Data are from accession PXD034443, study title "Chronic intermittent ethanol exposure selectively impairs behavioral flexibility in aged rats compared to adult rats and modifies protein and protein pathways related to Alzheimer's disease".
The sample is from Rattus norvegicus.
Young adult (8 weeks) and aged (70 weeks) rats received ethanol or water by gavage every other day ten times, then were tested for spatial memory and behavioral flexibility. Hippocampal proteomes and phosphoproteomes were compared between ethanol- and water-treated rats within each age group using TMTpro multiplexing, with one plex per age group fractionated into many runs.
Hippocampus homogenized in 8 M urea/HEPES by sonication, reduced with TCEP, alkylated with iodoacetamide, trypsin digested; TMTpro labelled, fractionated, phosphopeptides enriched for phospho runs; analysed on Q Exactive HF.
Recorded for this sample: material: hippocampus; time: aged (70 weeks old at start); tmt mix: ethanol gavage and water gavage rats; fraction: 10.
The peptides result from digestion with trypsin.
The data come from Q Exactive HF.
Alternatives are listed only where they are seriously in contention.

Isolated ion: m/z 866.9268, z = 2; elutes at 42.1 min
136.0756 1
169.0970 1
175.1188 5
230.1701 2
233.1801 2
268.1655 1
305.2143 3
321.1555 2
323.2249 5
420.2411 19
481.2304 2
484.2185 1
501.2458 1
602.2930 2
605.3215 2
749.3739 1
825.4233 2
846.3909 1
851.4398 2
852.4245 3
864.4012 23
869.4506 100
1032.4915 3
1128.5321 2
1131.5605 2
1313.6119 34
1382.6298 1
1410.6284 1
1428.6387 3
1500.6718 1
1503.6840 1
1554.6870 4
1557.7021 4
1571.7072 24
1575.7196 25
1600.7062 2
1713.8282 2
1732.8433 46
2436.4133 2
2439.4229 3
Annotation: immonium Y at 136.0756; int(PA) at 169.0970; y1 at 175.1188; int(PAV) at 268.1655; tag ion at 305.2143; y2-NH3 at 321.1555; b1 at 420.2411; y3-NH3 at 484.2185; y3 at 501.2458; y4 at 602.2930; b3 at 605.3215; b5 at 749.3739; b6-H2O at 846.3909; y7-H2O at 851.4398; y7-NH3 at 852.4245; b6 at 864.4012; y7 at 869.4506; b8 at 1032.4915; y10 at 1128.5321; b9 at 1131.5605; y12 at 1313.6119; p at 1732.8433
Putative IDs:
1. (tmtpro)-N(deam)GQGSDPAVTYYR: 99%
Elemental formula: C69[13C]7H114N18[15N]2O26; Calculated monoisotopic mass: 1731.8389 Da; Precursor error: +0.1 ppm; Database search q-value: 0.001; Protein: Cytochrome b5 type B (Cyb5b, P04166); Protein's organism: Rattus norvegicus; Order not fixed by the main ion series: G2-Q3, G4-S5, P7-A8